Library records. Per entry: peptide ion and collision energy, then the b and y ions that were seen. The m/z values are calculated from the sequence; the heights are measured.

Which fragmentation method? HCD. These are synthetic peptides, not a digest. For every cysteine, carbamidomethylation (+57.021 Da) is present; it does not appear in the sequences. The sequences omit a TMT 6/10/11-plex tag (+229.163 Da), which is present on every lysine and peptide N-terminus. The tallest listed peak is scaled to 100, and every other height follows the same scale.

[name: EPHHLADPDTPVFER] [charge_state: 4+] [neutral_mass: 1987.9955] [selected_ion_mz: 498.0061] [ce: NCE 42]
#1 (365.695,100) b4^2
#2 (593.324,95) b3
#3 (515.269,75) b7^2
#4 (451.230,65) y3
#5 (175.119,48) y1
#6 (359.213,47) b1
#7 (550.298,41) y4
#8 (647.351,36) y5
#9 (422.237,35) b5^2
#10 (457.756,19) b6^2
#11 (324.179,16) y5^2
#12 (304.162,10) y2
#13 (456.266,10) b2
#14 (621.309,7) b9^2
#15 (730.383,7) b4
#16 (297.166,6) b3^2
#17 (226.119,4) y3^2
#18 (343.849,4) b7^3
#19 (563.796,2) b8^2
#20 (630.317,2) y11^2
#21 (748.399,2) y6
#22 (1029.531,2) b7
#23 (244.133,1) b4^3
#24 (843.467,1) b5
$$$$

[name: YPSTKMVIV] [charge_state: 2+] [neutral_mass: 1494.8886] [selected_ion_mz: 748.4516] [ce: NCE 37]
#1 (393.234,100) b1
#2 (633.370,90) b7^2
#3 (583.836,73) b6^2
#4 (1103.670,63) y8
#5 (689.912,37) b8^2
#6 (518.316,24) b5^2
#7 (231.170,11) y2
#8 (818.537,6) y5
#9 (919.585,5) y6
#10 (1006.617,5) y7
#11 (577.318,4) b3
#12 (678.366,4) b4
#13 (490.286,3) b2
#14 (552.338,3) y8^2
#15 (1035.624,1) b5
$$$$

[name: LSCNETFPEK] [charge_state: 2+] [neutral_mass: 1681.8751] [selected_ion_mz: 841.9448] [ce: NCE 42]
#1 (602.371,100) y3
#2 (376.276,69) y1
#3 (343.254,53) b1
#4 (833.402,37) b5
#5 (934.450,27) b6
#6 (430.286,25) b2
#7 (704.360,23) b4
#8 (749.440,20) y4
#9 (590.317,13) b3
#10 (505.318,10) y2
#11 (850.487,8) y5
#12 (1081.519,7) b7
#13 (979.530,2) y6
#14 (1340.635,1) y9
$$$$